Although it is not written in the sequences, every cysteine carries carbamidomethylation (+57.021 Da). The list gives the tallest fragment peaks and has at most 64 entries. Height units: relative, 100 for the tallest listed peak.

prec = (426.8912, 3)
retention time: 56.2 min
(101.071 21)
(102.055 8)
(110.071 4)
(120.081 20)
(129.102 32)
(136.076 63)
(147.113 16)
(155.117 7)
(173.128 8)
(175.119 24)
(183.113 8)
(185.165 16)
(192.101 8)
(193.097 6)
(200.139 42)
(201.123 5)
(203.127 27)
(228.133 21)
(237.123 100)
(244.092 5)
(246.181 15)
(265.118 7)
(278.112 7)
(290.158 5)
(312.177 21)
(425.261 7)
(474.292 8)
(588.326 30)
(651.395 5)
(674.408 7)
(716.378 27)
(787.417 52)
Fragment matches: y(1)+ 175.12, y(2)+ 312.18, y(3)+ 425.26, y(4)+ 588.33, y(5)+ 716.38, y(6)+ 787.42, b(2)+ 265.12, a(2)+ 237.12, int(NL-CO) 200.14, int(NL) 228.13, int(YN) 278.11, immonium Q 101.07, immonium H 110.07, immonium Y 136.08
Peptide: TYNLAQYLHR
P(correct): 99%
Other contenders: none
PTMs: none
Calculated monoisotopic mass: 1277.6517 Da
Mass error: +0.1 ppm
Matched intensity: 67%
Bonds covered: 7 of 9
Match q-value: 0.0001
Measured neutral mass: 1277.652 Da
Order taken from the database: T1-Y2, N3-L4

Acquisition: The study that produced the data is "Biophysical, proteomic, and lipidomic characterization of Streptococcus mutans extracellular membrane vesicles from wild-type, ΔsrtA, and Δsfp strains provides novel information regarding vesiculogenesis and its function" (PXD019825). organism=Streptococcus mutans serotype C. The sample: material: cytoplasmic membrane; medium: Terleckyj defined medium; genotype: sfp deletion. Digested with trypsin. MS/MS acquired on Q Exactive HF.